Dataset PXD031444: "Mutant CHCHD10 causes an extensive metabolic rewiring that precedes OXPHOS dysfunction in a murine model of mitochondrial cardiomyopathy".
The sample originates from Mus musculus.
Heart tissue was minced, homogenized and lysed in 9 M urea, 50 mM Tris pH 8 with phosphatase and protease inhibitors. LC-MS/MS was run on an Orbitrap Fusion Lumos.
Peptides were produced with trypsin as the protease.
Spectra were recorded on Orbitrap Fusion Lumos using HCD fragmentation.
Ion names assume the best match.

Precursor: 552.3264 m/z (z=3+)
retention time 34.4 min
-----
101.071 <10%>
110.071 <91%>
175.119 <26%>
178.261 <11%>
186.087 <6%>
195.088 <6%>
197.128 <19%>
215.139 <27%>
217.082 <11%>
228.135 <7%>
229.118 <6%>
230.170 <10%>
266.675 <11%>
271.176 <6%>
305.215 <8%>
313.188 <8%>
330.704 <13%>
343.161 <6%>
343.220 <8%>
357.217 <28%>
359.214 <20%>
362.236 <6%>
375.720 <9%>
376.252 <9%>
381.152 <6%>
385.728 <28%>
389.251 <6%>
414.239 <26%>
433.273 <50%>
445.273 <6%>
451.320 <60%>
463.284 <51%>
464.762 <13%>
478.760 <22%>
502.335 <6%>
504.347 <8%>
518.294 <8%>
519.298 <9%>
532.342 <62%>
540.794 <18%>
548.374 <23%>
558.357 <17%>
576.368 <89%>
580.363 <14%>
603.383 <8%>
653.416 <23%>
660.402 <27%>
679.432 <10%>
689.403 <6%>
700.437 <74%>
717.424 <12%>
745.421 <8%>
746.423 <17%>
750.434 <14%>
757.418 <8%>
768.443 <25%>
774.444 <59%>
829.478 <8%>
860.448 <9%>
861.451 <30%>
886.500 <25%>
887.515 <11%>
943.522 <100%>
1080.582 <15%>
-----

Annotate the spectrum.
immonium Q: 101.07
internal GGL: 228.14
whole tag: 305.22
internal GGLD: 343.16
b1+: 362.24
y4-H2O++: 375.72
b2+: 433.27
y1+: 451.32
a3+: 504.35
b3+: 532.34
y3+: 653.42
b4+: 660.40
b5+: 717.42
y4-H2O+: 750.43
b6-NH3+: 757.42
y4+: 768.44
b6+: 774.44

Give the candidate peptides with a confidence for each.
[TMTpro]-GAVQGGLDTTK[TMTpro], high, 99%
Another precursor seems to contribute: [TMTpro]-ASLHGGEPTTIIR, 3+, precursor 552.65. Ions: y1+ 175.12, b2+ 463.28, y4+ 502.34, b3+ 576.37, y5+ 603.38, y6+ 700.44, y7+ 829.48, y8+ 886.50, y9+ 943.52, y10+ 1080.58